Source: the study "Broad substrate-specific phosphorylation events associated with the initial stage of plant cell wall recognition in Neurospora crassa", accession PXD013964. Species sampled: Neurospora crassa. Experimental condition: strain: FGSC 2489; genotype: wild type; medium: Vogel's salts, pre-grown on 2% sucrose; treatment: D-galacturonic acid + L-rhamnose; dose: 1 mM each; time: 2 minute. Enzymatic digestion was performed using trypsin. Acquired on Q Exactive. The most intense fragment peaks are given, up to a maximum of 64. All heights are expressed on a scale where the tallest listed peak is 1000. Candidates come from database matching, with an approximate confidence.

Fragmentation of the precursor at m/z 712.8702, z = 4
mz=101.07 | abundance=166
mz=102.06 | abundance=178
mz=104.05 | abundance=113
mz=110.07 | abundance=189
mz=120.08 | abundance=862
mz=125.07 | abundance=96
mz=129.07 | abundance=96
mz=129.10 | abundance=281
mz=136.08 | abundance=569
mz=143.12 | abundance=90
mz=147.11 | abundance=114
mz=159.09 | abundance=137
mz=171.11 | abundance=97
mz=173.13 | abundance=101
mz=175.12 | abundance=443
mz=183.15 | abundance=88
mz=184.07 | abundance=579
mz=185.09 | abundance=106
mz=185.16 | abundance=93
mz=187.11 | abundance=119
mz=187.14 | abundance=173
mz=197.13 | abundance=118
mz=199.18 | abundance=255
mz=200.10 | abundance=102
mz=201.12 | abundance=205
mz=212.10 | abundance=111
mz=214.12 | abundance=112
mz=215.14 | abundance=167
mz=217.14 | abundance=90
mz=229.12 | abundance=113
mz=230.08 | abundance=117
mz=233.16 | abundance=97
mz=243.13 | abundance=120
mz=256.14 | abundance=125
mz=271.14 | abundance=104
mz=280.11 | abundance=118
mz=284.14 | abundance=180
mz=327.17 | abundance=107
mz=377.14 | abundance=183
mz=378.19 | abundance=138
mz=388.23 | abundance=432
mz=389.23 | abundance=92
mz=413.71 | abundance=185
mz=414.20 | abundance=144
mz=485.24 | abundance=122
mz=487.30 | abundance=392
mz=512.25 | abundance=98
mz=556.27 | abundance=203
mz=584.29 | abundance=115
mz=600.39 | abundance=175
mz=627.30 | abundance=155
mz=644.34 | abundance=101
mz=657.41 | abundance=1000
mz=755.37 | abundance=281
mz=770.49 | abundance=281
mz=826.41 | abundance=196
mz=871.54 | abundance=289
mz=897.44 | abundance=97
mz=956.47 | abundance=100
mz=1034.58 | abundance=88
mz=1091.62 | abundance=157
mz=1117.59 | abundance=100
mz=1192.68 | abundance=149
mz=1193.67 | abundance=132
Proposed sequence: SPTQAAAQAAGNVNDFITGYTLGLVGGVR
Assignment confidence: almost certain, 99%
Modifications: none
Chemical formula: C124H198N36O41
Theoretical neutral mass: 2847.4515 Da
Mass error: +0.1 ppm
Intensity explained: 62%
Bonds covered: 17 of 28
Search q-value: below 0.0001
Interpreted peaks:
- 175.12: y1+
- 388.23: y4+
- 487.30: y5+
- 600.39: y6+
- 657.41: y7+
- 770.49: y8+
- 871.54: y9+
- 1034.58: y10+
- 1091.62: y11+
- 1192.68: y12+
- 185.09: b2+
- 414.20: b4+
- 485.24: b5+
- 556.27: b6+
- 755.37: b8+
- 826.41: b9+
- 897.44: b10+
- 129.07: internal-AG
- 143.12: internal-LG-CO
- 171.11: internal-LG
- 187.14: internal-IT-CO
- 197.13: internal-IT-H2O
- 200.10: internal-QA
- 214.12: internal-NV
- 215.14: internal-IT
- 230.08: internal-ND
- 271.14: internal-QAA
- 327.17: internal-PTQ
- 377.14: internal-NDF
- 101.07: Imm-Q
- 120.08: Imm-F
- 136.08: Imm-Y